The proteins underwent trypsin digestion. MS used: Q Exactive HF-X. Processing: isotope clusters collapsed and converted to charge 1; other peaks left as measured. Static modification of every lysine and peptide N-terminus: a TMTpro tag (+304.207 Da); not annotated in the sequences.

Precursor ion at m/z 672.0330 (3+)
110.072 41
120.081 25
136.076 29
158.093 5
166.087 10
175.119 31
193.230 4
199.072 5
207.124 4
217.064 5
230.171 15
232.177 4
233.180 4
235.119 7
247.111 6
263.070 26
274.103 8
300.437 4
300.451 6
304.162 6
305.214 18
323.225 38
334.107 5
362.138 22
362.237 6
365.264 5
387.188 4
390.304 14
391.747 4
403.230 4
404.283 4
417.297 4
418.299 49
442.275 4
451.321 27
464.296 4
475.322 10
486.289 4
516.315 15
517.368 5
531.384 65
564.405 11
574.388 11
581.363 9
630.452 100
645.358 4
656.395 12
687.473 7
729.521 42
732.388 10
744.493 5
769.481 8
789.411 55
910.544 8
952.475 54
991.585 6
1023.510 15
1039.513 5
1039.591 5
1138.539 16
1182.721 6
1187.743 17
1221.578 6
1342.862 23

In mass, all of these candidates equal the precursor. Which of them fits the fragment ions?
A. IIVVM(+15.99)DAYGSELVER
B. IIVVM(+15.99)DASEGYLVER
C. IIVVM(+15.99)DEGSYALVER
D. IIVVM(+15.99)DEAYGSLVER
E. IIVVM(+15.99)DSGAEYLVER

It's A: IIVVM(+15.99)DAYGSELVER.

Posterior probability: 0.99
Annotation:
136.08,imm. Y
158.09,y1-NH3
175.12,y1
247.11,int VM(+15.99)
263.07,int M(+15.99)D
274.10,int GSE
304.16,y2
305.21,tag ion
334.11,int M(+15.99)DA
362.14,int VM(+15.99)D
387.19,int GSEL
390.30,a1
403.23,y3
418.30,b1
516.32,y4
531.38,b2
630.45,b3
645.36,y5
729.52,b4
732.39,y6
789.41,y7
952.48,y8
991.59,b6
1023.51,y9
1138.54,y10
1221.58,y11-CH4SO